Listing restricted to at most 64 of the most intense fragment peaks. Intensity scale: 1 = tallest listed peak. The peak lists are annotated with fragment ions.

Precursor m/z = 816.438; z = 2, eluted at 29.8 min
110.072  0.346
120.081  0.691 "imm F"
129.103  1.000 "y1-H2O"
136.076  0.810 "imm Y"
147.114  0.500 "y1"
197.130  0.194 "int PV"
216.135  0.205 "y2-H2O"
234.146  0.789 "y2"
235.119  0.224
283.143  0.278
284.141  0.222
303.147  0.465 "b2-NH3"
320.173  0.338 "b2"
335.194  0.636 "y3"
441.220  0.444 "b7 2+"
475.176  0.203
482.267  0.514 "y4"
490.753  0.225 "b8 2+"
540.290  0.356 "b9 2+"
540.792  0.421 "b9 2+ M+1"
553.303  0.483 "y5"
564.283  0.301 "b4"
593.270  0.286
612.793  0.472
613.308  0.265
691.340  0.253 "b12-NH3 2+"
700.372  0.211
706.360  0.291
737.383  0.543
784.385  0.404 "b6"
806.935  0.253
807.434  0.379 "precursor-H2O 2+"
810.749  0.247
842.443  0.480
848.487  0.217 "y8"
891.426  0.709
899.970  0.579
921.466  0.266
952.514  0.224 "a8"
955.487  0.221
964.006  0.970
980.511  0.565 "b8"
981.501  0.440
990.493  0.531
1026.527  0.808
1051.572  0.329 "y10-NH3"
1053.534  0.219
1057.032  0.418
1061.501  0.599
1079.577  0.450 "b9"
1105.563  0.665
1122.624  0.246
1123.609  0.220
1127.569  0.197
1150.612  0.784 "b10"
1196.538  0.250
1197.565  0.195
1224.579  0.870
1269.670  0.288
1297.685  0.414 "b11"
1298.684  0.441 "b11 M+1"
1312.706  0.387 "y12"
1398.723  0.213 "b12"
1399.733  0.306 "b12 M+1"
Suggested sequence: YRPFGYPVVAFTSK
Confidence: 99%
Close rivals: n/a
Formula: C80H114N18O19; Theoretical neutral mass: 1630.8508 Da; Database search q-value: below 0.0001; Protein match: CO dehydrogenase/acetyl-CoA synthase delta subunit, TIM barrel (DEACI_1303, A0A8S0VXF1); Protein's organism: Acididesulfobacillus acetoxydans; Order not shown by the fragments: Y1-R2, P3-F4, G5-Y6

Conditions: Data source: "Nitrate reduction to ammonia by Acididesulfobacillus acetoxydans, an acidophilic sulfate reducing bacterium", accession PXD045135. Source species: Acididesulfobacillus acetoxydans. Sample conditions: strain: DSM 29876; material: cells; medium: anoxic basal medium with glycerol and yeast extract; time: mid-exponential phase; treatment: sulfate as electron acceptor (20 mM sulfate). Peptides were generated by digestion with trypsin. MS instrument: Orbitrap Exploris 480 | fragmentation: HCD.